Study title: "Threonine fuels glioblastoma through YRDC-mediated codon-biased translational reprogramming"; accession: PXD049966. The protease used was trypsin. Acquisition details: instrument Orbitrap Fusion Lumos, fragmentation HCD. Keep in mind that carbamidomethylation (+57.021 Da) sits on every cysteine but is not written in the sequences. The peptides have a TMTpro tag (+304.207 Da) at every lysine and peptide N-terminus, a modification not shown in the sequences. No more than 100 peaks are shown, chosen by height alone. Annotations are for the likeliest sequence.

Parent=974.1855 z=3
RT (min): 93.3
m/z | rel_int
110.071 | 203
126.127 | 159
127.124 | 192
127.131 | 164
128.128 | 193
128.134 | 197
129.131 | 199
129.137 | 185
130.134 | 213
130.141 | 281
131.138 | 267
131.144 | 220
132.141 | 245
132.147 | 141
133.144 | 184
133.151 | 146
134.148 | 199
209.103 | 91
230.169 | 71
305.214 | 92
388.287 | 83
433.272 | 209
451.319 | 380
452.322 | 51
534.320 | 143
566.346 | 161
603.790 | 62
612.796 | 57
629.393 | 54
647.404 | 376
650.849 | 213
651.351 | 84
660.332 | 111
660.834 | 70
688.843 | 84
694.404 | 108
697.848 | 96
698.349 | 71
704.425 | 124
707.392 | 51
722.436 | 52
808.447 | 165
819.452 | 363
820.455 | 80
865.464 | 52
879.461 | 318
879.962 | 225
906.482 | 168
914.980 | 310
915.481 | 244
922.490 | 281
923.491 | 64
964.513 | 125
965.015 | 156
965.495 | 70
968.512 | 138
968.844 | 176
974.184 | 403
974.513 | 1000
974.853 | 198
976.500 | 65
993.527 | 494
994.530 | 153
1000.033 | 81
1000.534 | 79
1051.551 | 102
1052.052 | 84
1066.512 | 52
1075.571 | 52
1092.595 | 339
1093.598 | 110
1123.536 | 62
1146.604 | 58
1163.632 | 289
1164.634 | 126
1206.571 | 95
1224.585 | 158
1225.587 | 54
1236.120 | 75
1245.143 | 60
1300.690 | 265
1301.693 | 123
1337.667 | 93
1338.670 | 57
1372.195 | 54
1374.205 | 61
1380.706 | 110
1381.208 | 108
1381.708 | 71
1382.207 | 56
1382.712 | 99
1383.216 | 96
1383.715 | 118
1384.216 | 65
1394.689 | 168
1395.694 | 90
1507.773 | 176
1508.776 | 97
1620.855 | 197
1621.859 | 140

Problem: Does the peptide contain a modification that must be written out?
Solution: Yes, the peptide carries deamidation on N5.

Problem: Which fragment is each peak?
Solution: Imm-H (110.07), tag reporter (126.13), tag reporter (127.12), tag reporter (127.13), tag reporter (128.13), tag reporter (128.13), tag reporter (129.13), tag reporter (129.14), tag reporter (130.13), tag reporter (130.14), tag reporter (131.14), tag reporter (131.14), tag reporter (132.14), tag reporter (132.15), tag reporter (133.14), tag reporter (133.15), tag reporter (134.15), HA internal (209.10), whole tag (305.21), b1 (433.27), y1 (451.32), y1 13C (452.32), b2 (534.32), y2 (566.35), b3-H2O (629.39), b3 (647.40), y9++ (650.85), y9++ 13C (651.35), y3 (694.40), b4 (704.43), y10++ (707.39), y4 (808.45), b5 (819.45), b5 13C (820.46), b14++ (879.46), b14++ 13C (879.96), b6 (906.48), b15++ (914.98), b15++ 13C (915.48), y5 (922.49), y5 13C (923.49), b16++ (964.51), b16++ 13C (965.02), parent-NH3+++ (968.51), parent-NH3+++ 13C (968.84), parent+++ (974.18), parent+++ 13C (974.51), parent+++ 13C2 (974.85), y6-NH3 (976.50), y6 (993.53), y6 13C (994.53), b17++ (1000.03), b17++ 13C (1000.53), y17++ (1051.55), y17++ 13C (1052.05), b7 (1066.51), y7-NH3 (1075.57), y7 (1092.60), y7 13C (1093.60), b8 (1123.54), y8-NH3 (1146.60), y8 (1163.63), y8 13C (1164.63), b9-H2O (1206.57), b9 (1224.59), b9 13C (1225.59), y21-NH3++ (1236.12), y9 (1300.69), y9 13C (1301.69), b10 (1337.67), b10 13C (1338.67), b11 (1394.69), b11 13C (1395.69), b12 (1507.77), b12 13C (1508.78), b13 (1620.86), b13 13C (1621.86)

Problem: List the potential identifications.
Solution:
  QTIGN[Deamidated]SCGTIGLIHAVANNQDK, very strong

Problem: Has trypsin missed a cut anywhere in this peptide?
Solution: It has none.

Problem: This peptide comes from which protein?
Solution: Ubiquitin carboxyl-terminal hydrolase isozyme L1 (UCHL1, P09936), residues 84 to 105.

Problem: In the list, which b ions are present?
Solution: b1, b2, b3, b4, b5, b6, b7, b8, b9, b10, b11, b12, b13, b14, b15, b16 and b17.